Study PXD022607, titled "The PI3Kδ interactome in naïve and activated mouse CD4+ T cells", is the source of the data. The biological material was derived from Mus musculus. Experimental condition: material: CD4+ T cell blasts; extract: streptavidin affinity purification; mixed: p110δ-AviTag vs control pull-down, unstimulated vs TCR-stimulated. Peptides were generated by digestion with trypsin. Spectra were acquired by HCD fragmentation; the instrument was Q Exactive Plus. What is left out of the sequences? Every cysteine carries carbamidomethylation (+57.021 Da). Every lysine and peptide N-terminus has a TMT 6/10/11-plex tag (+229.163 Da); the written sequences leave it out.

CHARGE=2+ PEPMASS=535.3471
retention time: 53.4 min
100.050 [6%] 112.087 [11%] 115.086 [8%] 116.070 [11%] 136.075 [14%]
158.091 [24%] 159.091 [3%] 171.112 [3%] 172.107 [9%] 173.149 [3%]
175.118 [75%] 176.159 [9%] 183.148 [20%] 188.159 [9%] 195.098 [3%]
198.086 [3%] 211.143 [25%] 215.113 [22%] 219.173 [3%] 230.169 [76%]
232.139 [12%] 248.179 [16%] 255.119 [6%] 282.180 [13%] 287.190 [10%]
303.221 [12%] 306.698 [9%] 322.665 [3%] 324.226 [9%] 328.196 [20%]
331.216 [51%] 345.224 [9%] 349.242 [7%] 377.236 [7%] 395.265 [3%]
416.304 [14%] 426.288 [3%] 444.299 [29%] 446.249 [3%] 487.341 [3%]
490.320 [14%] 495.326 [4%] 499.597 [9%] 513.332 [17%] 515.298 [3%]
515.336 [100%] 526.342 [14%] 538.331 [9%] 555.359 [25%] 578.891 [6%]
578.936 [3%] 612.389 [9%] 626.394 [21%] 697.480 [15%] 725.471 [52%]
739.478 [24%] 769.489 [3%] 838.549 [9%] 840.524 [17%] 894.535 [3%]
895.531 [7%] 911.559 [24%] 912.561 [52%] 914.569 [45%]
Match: TIAPIIGR (confidence 0.99)
PTMs: only the fixed ones
Precursor error: -5.8 ppm
Share of listed intensity explained: 67%
Bond coverage: 7 of 7
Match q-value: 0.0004
Precursor neutral mass: 1068.680 Da
Order not shown by the fragments: none
What each peak is:
100.050 [6%][n/a] 112.087 [11%][Imm-R-NH3] 115.086 [8%][n/a] 116.070 [11%][n/a] 136.075 [14%][n/a]
158.091 [24%][y1-NH3] 159.091 [3%][n/a] 171.112 [3%][int. IG] 172.107 [9%][n/a] 173.149 [3%][n/a]
175.118 [75%][y1] 176.159 [9%][n/a] 183.148 [20%][int. PI-CO] 188.159 [9%][n/a] 195.098 [3%][n/a]
198.086 [3%][n/a] 211.143 [25%][int. PI] 215.113 [22%][y2-NH3] 219.173 [3%][n/a] 230.169 [76%][intact tag]
232.139 [12%][y2] 248.179 [16%][n/a] 255.119 [6%][n/a] 282.180 [13%][int. IAP] 287.190 [10%][n/a]
303.221 [12%][a1] 306.698 [9%][n/a] 322.665 [3%][n/a] 324.226 [9%][int. PII] 328.196 [20%][y3-NH3]
331.216 [51%][b1] 345.224 [9%][y3] 349.242 [7%][n/a] 377.236 [7%][n/a] 395.265 [3%][int. IAPI]
416.304 [14%][a2] 426.288 [3%][b2-H2O] 444.299 [29%][b2] 446.249 [3%][n/a] 487.341 [3%][a3]
490.320 [14%][n/a] 495.326 [4%][n/a] 499.597 [9%][n/a] 513.332 [17%][n/a] 515.298 [3%][n/a]
515.336 [100%][b3] 526.342 [14%][precursor-H2O++] 538.331 [9%][y5-NH3] 555.359 [25%][y5] 578.891 [6%][n/a]
578.936 [3%][n/a] 612.389 [9%][b4] 626.394 [21%][y6] 697.480 [15%][a5] 725.471 [52%][b5]
739.478 [24%][y7] 769.489 [3%][n/a] 838.549 [9%][b6] 840.524 [17%][n/a] 894.535 [3%][n/a]
895.531 [7%][n/a] 911.559 [24%][n/a] 912.561 [52%][n/a] 914.569 [45%][n/a]